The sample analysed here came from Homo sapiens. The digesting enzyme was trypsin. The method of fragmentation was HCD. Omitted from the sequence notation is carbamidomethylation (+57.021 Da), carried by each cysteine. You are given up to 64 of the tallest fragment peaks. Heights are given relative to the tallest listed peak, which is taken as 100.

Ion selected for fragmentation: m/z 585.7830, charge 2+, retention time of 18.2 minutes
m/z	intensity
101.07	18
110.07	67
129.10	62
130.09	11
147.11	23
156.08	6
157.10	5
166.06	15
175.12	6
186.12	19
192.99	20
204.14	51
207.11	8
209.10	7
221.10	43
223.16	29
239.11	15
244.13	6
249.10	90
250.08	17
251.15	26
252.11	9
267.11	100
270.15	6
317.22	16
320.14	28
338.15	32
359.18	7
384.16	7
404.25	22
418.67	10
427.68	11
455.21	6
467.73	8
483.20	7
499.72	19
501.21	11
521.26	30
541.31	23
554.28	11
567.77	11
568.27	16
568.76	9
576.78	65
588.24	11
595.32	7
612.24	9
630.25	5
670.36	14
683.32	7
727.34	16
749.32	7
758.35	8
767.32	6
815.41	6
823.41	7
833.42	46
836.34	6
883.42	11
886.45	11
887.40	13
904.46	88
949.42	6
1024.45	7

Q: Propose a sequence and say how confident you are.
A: Q[Deamidated]HAYEHSLGK
Probability correct: 0.99

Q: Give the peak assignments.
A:
- 147.11: y1
- 204.14: y2
- 317.22: y3
- 404.25: y4
- 541.31: y5
- 670.36: y6
- 833.42: y7
- 904.46: y8
- 521.26: y9^2+
- 267.11: b2
- 338.15: b3
- 501.21: b4
- 630.25: b5
- 767.32: b6
- 384.16: b6^2+
- 427.68: b7^2+
- 1024.45: b9
- 129.10: y1-H2O
- 130.09: y1-NH3
- 186.12: y2-H2O
- 815.41: y7-H2O
- 886.45: y8-H2O
- 249.10: b2-H2O
- 250.08: b2-NH3
- 320.14: b3-H2O
- 483.20: b4-H2O
- 612.24: b5-H2O
- 836.34: b7-H2O
- 418.67: b7-H2O^2+
- 949.42: b8-H2O
- 239.11: a2
- 576.78: precursor-H2O^2+
- 209.10: internal-HA
- 110.07: imm H

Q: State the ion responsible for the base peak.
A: m/z 267.11 is b2: the first 2 residues (QH), charge 1+.

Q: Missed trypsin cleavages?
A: No missed cleavages.

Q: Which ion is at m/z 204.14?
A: That peak, m/z 204.14, is y2: the last 2 residues (GK), charge 1+.